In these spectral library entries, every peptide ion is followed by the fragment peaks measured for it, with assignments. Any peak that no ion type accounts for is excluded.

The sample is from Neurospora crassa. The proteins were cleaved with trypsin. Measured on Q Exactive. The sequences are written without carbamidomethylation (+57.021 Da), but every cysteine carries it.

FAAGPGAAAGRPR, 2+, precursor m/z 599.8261
112.087  173 <imm. R-NH3>, 120.081  860 <imm. F>, 127.087  82 <int GP-CO>
155.082  220 <int GP>, 175.119  346 <y1>, 191.118  647 <a2>
212.104  82 <int GPG>, 219.113  999 <b2>, 226.119  285 <int AGP>
255.145  213 <y2-NH3>, 272.170  365 <y2>, 418.231  279 <y9-NH3++>
426.744  777 <y9++>, 455.255  908 <y10++>, 468.268  224 <y4-NH3>
490.774  627 <y11++>, 526.293  373 <y12++>, 539.304  263 <y5-NH3>
556.335  185 <y5>, 610.344  397 <y6-NH3>, 627.364  267 <y6>
681.380  83 <y7-NH3>, 738.401  226 <y8-NH3>, 755.420  186 <y8>
835.454  377 <y9-NH3>, 852.474  203 <y9>, 892.469  206 <y10-NH3>
909.497  287 <y10>, 963.498  100 <y11-NH3>, 980.531  95 <y11>
Confidence: 0.99

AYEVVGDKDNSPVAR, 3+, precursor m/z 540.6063
102.056  63 <imm. E>, 136.076  999 <imm. Y>, 175.119  253 <y1>
201.124  235 <int EV-CO>, 207.113  900 <a2>, 229.117  133 <int EV>
235.108  330 <b2>, 246.156  72 <y2>, 265.117  77 <int YE-CO>
272.124  60 <int VGD>, 293.113  98 <int YE>, 364.151  108 <b3>
442.279  235 <y4>, 443.743  133 <y8++>, 529.312  151 <y5>
529.766  191 <y10++>, 570.788  49 <y11-NH3++>, 579.300  184 <y11++>
628.831  64 <y12++>, 643.354  289 <y6>, 758.379  361 <y7>
886.476  163 <y8>, 1058.524  189 <y10>
Confidence: 0.99